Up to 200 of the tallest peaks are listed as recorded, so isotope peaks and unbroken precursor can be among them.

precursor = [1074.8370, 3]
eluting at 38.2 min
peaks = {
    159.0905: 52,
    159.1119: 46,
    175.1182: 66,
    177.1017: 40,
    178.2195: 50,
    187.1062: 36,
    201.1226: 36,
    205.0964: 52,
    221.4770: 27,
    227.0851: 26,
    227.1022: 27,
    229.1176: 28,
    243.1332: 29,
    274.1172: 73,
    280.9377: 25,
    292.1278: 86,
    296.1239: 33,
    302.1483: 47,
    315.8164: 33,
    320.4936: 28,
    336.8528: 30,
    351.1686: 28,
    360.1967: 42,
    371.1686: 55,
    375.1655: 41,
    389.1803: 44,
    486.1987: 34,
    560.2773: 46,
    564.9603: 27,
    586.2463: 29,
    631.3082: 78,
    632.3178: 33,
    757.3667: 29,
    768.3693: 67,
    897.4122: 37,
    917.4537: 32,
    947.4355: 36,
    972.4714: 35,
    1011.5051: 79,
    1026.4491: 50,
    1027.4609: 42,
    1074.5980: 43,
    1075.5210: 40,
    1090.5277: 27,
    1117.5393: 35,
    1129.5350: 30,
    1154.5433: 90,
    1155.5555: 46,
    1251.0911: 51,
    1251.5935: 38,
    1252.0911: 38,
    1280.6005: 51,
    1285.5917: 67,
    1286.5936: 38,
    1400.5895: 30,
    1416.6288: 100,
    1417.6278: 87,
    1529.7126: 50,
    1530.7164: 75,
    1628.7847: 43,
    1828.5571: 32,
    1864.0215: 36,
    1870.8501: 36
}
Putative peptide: GFSVETTPFGSIENQVIMMKEEHAAEGQR - confident, 99%
Mods: none
Chemical formula: C138H216N38O47S2
Monoisotopic mass: 3221.5121 Da
Error: -7.1 ppm
Explained intensity: 60%
Bonds covered: 15 of 28
Ions assigned:
* 175.1182 = y1+
* 360.1967 = y3+
* 560.2773 = y5+
* 631.3082 = y6+
* 768.3693 = y7+
* 897.4122 = y8+
* 1026.4491 = y9+
* 1154.5433 = y10+
* 1285.5917 = y11+
* 1416.6288 = y12+
* 1529.7126 = y13+
* 1628.7847 = y14+
* 1251.0911 = y22++
* 205.0964 = b2+
* 292.1278 = b3+
* 274.1172 = b3-H2O+
* 1090.5277 = b20-NH3++
* 177.1017 = a2+
* 159.1119 = internal SV-CO
* 187.1062 = internal SV
* 201.1226 = internal SI
* 229.1176 = internal VE
* 243.1332 = internal IE
* 302.1483 = internal PFG
* 389.1803 = internal MKE
* 1027.4609 = y9+ iso1
* 1155.5555 = y10+ iso1
* 1251.5935 = y22++ iso1
* 1252.0911 = y22++ iso2
* 1286.5936 = y11+ iso1
* 1417.6278 = y12+ iso1
* 1530.7164 = y13+ iso1

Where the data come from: The biological source of the sample is Flavobacterium johnsoniae UW101. Proteins were cut into peptides with trypsin. The mass spectrometer was Orbitrap Fusion Lumos.